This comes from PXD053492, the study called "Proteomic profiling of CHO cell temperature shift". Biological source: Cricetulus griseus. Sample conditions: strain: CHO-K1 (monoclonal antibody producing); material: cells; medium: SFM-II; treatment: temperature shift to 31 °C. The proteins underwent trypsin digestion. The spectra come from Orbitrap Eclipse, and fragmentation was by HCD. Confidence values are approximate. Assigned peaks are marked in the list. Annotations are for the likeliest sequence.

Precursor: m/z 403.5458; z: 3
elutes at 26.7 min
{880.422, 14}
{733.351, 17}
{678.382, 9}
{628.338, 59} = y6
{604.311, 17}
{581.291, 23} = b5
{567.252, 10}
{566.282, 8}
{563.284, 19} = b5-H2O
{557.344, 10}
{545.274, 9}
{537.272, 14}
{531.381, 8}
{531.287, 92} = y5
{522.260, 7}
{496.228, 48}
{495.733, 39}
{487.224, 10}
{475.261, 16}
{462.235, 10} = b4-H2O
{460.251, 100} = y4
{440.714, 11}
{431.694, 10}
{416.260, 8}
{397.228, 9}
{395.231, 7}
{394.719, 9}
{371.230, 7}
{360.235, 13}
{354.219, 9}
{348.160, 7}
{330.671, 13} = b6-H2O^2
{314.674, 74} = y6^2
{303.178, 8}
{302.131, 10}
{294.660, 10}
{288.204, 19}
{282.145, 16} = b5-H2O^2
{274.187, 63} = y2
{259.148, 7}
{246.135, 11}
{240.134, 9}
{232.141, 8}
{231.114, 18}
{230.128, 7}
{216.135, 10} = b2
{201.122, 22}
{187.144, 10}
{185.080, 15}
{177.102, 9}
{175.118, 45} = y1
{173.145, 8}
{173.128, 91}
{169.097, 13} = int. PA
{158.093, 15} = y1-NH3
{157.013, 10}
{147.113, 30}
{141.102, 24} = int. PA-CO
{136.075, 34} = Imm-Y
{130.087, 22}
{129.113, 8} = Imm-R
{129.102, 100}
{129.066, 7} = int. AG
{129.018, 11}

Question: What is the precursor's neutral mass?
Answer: (m/z − 1.00728) × 3 = 1207.616 Da.

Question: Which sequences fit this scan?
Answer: SKYTTPAGEVR
Chance of being right: 0.99

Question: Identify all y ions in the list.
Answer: y1, y2, y4, y5 and y6.

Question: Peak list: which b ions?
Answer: b2 and b5.

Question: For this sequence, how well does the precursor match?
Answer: Taking 403.5472 as the calculated m/z, the error equals -3.4 ppm.